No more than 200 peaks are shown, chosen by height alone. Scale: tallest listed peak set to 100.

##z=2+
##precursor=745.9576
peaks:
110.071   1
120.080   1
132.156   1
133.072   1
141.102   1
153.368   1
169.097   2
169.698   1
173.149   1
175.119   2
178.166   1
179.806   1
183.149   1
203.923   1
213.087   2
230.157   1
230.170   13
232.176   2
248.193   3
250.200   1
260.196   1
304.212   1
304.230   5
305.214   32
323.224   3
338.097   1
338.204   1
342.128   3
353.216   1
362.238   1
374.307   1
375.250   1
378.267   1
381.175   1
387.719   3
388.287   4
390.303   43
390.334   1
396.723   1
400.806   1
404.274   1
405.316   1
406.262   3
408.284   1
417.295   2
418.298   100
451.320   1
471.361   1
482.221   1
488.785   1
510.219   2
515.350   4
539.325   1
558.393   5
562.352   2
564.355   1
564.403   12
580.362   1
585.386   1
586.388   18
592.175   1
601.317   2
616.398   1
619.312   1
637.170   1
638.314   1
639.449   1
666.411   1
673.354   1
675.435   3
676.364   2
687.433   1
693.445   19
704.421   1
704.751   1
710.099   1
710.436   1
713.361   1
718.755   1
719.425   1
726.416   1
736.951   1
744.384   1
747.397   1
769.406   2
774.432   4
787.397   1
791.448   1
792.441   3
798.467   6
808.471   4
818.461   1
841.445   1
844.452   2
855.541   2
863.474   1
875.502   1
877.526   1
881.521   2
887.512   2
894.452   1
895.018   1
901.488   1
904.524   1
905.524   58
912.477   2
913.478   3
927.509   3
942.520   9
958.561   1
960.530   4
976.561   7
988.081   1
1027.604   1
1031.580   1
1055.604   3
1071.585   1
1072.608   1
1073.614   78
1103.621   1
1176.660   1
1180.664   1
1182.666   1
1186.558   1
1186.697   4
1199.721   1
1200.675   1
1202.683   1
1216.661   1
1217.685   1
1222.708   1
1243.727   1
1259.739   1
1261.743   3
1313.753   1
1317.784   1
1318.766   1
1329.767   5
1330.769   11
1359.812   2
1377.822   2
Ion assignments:
y2 564.403
y3 693.445
y4 808.471
y5 905.524
y6 976.561
y6++ 488.785
y7 1073.614
b1 418.298
b2 515.350
b3 586.388
b5 798.467
b6 927.509
b7 1359.812
y3-H2O 675.435
y4-NH3 791.448
y5-H2O 887.512
y7-H2O 1055.604
a1 390.303
a3 558.393
precursor-H2O++ 736.951
PA-CO internal 141.102
PA internal 169.097
PD internal 213.087
PDE internal 342.128
PAPD internal 381.175
PAPDE internal 510.219
EK[TMTpro] internal 562.352
PDEK[TMTpro] internal 774.432
PAPDEK[TMTpro] internal 942.520
tag ion 305.214
Proposed peptides:
#1 [TMTpro]-LPAPDEK[TMTpro]I: 0.99
Precursor mass error: +0.3 ppm; Share of listed intensity explained: 75%; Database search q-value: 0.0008; Residues whose order the peaks leave open: none

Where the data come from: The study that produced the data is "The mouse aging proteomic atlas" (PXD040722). This sample is of Mus musculus origin. Sample conditions: strain: C57BL/6J; genotype: wild type; mixed in run: ages 6, 15, 24 and 30 months. Protease for the digest: trypsin. The experiment used Orbitrap Fusion Lumos as its mass spectrometer.